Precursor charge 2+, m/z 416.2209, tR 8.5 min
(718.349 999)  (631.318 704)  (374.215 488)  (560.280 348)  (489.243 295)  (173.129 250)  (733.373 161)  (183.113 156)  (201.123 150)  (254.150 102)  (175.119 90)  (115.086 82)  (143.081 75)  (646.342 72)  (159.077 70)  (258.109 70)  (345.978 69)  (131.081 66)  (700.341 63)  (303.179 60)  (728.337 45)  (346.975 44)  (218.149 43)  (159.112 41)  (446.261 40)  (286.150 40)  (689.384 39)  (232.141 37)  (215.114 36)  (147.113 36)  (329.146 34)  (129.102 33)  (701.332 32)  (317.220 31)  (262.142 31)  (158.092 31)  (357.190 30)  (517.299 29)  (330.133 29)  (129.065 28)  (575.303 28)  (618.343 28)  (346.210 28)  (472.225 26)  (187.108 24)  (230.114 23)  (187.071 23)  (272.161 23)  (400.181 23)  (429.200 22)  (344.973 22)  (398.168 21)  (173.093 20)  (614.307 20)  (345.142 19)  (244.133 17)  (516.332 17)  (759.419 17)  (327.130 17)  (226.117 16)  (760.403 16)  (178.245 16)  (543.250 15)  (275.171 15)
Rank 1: ISAADAAGR - 99%
Theoretical neutral mass: 830.4246 Da; Mass error: +3.1 ppm; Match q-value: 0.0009; Cleavage: one end was not made by the enzyme; Order not shown by the fragments: none
Peak identities: int(AA-CO) 115.086, int(AG) 129.065, int(SA-CO) 131.081, int(AA) 143.081, y1-NH3 158.092, int(SA) 159.077, a2 173.129, y1 175.119, b2-H2O 183.113, int(AD) 187.071, b2 201.123, y2-NH3 215.114, int(SAA) 230.114, y2 232.141, b3-H2O 254.150, int(AAD) 258.109, b3 272.161, y3-NH3 286.150, y3 303.179, int(AADA) 329.146, int(SAAD) 345.142, y4-NH3 357.190, y4 374.215, y5 489.243, y6-NH3 543.250, y6 560.280, y7 631.318, y8-H2O 700.341, y8 718.349

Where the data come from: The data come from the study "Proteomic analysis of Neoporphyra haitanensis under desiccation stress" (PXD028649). Source species: Pyropia haitanensis. Experimental condition: material: thalli; treatment: hydrated (control). Digest: trypsin. MS2 spectra: HCD, acquired on Orbitrap Fusion Lumos.